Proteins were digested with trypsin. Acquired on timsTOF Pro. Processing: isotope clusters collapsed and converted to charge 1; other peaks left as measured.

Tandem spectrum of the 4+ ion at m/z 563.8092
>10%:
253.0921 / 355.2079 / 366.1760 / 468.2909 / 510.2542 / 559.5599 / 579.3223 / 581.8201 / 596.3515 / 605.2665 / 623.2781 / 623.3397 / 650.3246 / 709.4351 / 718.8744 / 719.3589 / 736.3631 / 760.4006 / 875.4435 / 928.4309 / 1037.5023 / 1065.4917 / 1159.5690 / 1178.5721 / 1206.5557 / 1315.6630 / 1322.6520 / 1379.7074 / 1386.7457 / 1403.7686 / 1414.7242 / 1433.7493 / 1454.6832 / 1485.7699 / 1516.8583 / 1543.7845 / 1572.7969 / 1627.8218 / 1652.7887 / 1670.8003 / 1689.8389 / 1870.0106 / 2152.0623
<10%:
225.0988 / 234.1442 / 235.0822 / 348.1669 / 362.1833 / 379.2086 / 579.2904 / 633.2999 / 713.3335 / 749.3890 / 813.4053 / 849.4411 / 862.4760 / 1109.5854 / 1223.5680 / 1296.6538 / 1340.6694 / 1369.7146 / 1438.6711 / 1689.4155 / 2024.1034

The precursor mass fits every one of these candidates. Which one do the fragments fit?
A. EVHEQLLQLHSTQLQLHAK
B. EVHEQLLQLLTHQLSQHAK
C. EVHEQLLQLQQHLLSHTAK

A, which is EVHEQLLQLHSTQLQLHAK.

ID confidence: 0.99
Labelled peaks:
| m/z | ion |
|---|---|
| 355.2079 | y3 |
| 468.2909 | y4 |
| 596.3515 | y5 |
| 709.4351 | y6 |
| 581.8201 | y10++ |
| 1403.7686 | y12 |
| 1516.8583 | y13 |
| 2024.1034 | y17 |
| 366.1760 | b3 |
| 623.2781 | b5 |
| 736.3631 | b6 |
| 849.4411 | b7 |
| 1543.7845 | b13 |
| 579.3223 | y5-NH3 |
| 1386.7457 | y12-NH3 |
| 1870.0106 | y16-NH3 |
| 348.1669 | b3-H2O |
| 605.2665 | b5-H2O |
| 379.2086 | internal-QLH |